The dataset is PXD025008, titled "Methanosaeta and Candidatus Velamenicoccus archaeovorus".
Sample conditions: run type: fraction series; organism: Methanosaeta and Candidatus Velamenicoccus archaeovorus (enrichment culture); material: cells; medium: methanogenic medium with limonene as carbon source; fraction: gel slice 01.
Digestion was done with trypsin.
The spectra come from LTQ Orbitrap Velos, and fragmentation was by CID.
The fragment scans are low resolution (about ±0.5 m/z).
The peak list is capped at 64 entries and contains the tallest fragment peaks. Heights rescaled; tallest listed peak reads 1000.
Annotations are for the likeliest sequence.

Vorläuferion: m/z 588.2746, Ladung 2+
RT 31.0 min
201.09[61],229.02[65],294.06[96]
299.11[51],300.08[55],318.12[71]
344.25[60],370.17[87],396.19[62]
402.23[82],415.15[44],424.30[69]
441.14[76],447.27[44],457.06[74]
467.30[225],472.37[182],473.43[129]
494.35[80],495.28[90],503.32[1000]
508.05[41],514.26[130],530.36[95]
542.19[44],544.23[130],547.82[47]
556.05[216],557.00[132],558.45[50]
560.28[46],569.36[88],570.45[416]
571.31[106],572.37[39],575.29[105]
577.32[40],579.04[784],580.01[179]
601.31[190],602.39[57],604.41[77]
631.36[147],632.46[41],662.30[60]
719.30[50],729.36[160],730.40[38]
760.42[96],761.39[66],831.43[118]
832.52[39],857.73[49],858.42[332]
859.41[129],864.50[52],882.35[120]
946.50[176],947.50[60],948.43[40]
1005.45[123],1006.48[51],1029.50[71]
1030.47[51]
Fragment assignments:
m/z 294.06: y2
m/z 300.08: b3-H2O
m/z 318.12: b3
m/z 447.27: b4
m/z 494.35: y8-H2O^2
m/z 503.32: y8^2
m/z 514.26: y4
m/z 575.29: b5
m/z 579.04: precursor-H2O^2
m/z 601.31: y5
m/z 602.39: y5 iso1
m/z 662.30: b6
m/z 719.30: b7
m/z 729.36: y6
m/z 730.40: y6 iso1
m/z 858.42: y7
m/z 859.41: y7 iso1
m/z 864.50: b8-H2O
m/z 882.35: b8
m/z 1005.45: y8
m/z 1006.48: y8 iso1
m/z 1029.50: b9
m/z 1030.47: b9 iso1
Hits:
1. GLM(+15.99)EQSGYFK (prob. 99%)
Molecular formula: C52H78N12O17S | Theoretical neutral mass: 1174.5329 Da | Precursor error: +1.5 ppm | Explained intensity: 49% | Cleavages seen: 8 of 9 | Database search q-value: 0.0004 | Precursor neutral mass: 1174.535 Da | Order taken from the database: G1-L2